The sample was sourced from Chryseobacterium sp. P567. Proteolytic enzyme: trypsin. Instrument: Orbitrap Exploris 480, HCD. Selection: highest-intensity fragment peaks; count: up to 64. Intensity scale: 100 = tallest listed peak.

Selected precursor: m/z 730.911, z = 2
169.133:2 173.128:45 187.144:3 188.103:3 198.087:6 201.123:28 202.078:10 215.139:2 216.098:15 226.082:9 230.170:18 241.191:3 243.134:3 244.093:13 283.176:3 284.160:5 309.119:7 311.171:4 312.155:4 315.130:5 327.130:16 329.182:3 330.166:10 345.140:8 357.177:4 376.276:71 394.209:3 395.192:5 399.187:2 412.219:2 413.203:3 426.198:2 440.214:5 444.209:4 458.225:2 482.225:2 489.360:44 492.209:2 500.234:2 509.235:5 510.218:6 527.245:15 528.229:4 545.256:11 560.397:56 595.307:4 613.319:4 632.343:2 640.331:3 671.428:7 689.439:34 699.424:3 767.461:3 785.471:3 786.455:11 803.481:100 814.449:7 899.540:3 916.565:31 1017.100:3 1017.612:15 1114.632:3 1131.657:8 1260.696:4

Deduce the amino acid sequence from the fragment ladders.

Precursor m/z = 730.911, charge = 2+, neutral mass = 1459.807 Da.

y series, C-terminal end first, starting from the mass of water plus a proton (19.018):
y1 376.276: +357.258 = K(+229.16)
y2 489.360: +113.084 = L/I
y3 560.397: +71.037 = A
y4 689.439: +129.042 = E
y5 803.481: +114.042 = N
y6 916.565: +113.084 = L/I
y7 1017.612: +101.047 = T
y8 1131.657: +114.045 = N
y9 1260.696: +129.039 = E
Spacing between the final y ion and MH+: 200.12 = tentatively L/I + S, or T + V, order unknown

b-ion series, N-terminus onward, starting at 1.007 (a proton):
b2 201.123: +200.116 = tentatively L/I + S, or T + V, order unknown
b3 330.166: +129.043 = E
b4 444.209: +114.043 = N
b5 545.256: +101.047 = T

Together the steps give [200.116 Da]ENTLNEALK(tmt), with each open stretch written as its mass. Mass does not tell L from I, so L stands for either.

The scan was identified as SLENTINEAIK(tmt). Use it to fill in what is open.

SL accounts for the 200.116 gap (calc. 200.116).
Calculated mass 1459.809 Da; observed 1459.807 Da.

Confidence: 99%
Fragment ions: y1 = 376.276; y2 = 489.360; y3 = 560.397; y4 = 689.439; y5 = 803.481; y6 = 916.565; y7 = 1017.612; y8 = 1131.657; y9 = 1260.696; b2 = 201.123; b3 = 330.166; b4 = 444.209; b5 = 545.256; y4-H2O = 671.428; y5-H2O = 785.471; y5-NH3 = 786.455; y6-NH3 = 899.540; y8-NH3 = 1114.632; b3-H2O = 312.155; b4-H2O = 426.198; b5-H2O = 527.245; b5-NH3 = 528.229; b6-H2O = 640.331; a2 = 173.128; int(TI-CO) = 187.144; int(NT-CO) = 188.103; int(NT-H2O) = 198.087; int(TI) = 215.139; int(NT) = 216.098; int(EN-H2O) = 226.082; int(LE) = 243.134; int(EN) = 244.093; int(NTI-H2O) = 311.171; int(NEA) = 315.130; int(ENT-H2O) = 327.130; int(NTI) = 329.182; int(ENT) = 345.140; int(LEN) = 357.177; int(LENT) = 458.225; whole tag = 230.170